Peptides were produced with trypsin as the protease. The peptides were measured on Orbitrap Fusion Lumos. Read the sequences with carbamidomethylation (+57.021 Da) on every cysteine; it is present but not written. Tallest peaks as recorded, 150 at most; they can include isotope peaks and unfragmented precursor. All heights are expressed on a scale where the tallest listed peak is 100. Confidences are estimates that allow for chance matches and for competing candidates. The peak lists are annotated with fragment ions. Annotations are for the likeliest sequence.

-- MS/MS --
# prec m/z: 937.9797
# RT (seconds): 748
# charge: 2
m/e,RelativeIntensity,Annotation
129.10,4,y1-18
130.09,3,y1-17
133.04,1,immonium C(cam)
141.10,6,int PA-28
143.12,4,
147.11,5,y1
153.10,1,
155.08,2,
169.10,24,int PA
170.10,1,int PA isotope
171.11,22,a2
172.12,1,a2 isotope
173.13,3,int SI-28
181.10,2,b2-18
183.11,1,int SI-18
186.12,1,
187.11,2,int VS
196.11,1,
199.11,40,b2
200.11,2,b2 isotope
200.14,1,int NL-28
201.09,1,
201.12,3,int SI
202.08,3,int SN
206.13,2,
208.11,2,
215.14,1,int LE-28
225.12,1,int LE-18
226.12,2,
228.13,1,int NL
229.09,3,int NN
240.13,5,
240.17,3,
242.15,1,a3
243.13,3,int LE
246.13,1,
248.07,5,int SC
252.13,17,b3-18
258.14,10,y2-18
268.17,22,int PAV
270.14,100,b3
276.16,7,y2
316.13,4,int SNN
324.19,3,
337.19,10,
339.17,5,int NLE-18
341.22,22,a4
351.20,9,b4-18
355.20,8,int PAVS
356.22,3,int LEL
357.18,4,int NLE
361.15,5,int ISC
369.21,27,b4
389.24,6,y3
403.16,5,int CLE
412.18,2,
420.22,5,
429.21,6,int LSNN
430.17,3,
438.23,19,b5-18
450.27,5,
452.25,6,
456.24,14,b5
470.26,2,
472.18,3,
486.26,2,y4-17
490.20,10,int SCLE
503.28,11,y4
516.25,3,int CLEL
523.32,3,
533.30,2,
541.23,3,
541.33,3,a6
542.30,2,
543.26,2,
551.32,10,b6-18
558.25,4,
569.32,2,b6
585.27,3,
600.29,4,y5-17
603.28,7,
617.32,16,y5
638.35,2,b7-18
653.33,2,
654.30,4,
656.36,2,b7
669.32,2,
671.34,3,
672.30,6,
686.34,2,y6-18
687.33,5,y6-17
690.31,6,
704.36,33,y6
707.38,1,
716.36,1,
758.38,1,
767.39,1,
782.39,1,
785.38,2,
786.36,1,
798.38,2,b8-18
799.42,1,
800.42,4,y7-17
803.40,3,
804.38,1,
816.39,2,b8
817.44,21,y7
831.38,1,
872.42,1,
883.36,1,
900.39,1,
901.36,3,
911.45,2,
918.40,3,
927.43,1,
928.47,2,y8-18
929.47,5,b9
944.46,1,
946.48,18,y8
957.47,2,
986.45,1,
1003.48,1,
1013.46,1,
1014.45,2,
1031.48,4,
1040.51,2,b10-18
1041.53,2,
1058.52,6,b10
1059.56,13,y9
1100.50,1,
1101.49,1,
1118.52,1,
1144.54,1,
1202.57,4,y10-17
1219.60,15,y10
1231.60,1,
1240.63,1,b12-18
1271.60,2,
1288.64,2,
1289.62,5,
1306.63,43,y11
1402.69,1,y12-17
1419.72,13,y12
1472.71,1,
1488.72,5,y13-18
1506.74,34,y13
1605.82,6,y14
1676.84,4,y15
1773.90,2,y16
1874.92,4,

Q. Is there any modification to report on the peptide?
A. No, none to report.

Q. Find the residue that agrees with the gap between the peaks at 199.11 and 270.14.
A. A residue mass of 71.04, that of alanine (A), matches the observed gap of 71.03.

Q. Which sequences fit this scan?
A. TPAVSISCLELSNNLEK
Probability correct: 99%

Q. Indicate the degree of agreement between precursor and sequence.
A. That is an error of -0.4 ppm, since the calculated m/z is 937.9800.

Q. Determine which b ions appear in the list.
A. b2, b3, b4, b5, b6, b7, b8, b9 and b10.